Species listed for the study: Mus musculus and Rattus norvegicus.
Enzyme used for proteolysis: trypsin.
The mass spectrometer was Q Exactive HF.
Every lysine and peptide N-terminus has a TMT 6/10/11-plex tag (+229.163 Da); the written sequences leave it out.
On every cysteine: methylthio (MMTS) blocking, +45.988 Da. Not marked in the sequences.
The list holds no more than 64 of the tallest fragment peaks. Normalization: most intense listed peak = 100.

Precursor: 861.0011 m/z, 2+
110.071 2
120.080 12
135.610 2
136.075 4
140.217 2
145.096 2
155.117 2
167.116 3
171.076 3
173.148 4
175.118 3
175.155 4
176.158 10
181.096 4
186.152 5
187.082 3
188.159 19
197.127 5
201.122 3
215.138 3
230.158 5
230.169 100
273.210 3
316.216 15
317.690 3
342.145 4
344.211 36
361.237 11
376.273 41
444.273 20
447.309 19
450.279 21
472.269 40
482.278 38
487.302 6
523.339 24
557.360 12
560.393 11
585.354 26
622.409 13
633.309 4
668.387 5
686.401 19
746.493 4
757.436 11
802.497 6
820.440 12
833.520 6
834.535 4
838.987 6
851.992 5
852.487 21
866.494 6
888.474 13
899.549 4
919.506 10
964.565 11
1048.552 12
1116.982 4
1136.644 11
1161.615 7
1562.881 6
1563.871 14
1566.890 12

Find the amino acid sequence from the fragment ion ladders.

Precursor neutral mass is 1719.988 Da (m/z 861.0011, charge state 2+).

Series: y; read from: C-terminus; start: water plus a proton (19.018):
y1 376.273: +357.255 = K(+229.16)
y2 447.309: +71.036 = A
y3 560.393: +113.084 = L/I
y5 746.493: +186.100 = a gap, perhaps S + V
y6 833.520: +87.027 = S
y7 964.565: +131.045 = M
y9 1136.644: +172.079 = a gap, perhaps A + T
The gap from the last y ion to the whole peptide (MH+) is 584.35, which corresponds to an unresolved gap

Reading from the N-terminal end, the b series starts at a proton (1.007):
b1 344.211: +343.204 = N with the terminal +229.16
b2 472.269: +128.058 = Q
b3 585.354: +113.085 = L/I
b4 686.401: +101.047 = T
b5 757.436: +71.035 = A
b6 888.474: +131.038 = M
b 1161.615: +273.141 = an unresolved gap
Subtract the last b ion from the whole peptide (MH+, less water): 541.37 = an unresolved gap

What the steps support is NQLTAMS[186.100]LAK; they leave the rest open. Leu and Ile weigh the same, so both are written L.

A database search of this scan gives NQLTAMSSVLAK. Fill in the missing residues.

SV weighs 186.100, for the gap of 186.100.
Whole peptide: calculated 1719.996 Da, measured 1719.988.

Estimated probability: 99%
Fragment annotation: 197.127: int. LT-H2O | 215.138: int. LT | 230.169: whole tag | 316.216: a1 | 344.211: b1 | 376.273: y1 | 444.273: a2 | 447.309: y2 | 472.269: b2 | 557.360: a3 | 560.393: y3 | 585.354: b3 | 668.387: b4-H2O | 686.401: b4 | 746.493: y5 | 757.436: b5 | 833.520: y6 | 851.992: prec-H2O^2 | 852.487: prec-NH3^2 | 888.474: b6 | 964.565: y7 | 1136.644: y9 | 1161.615: b9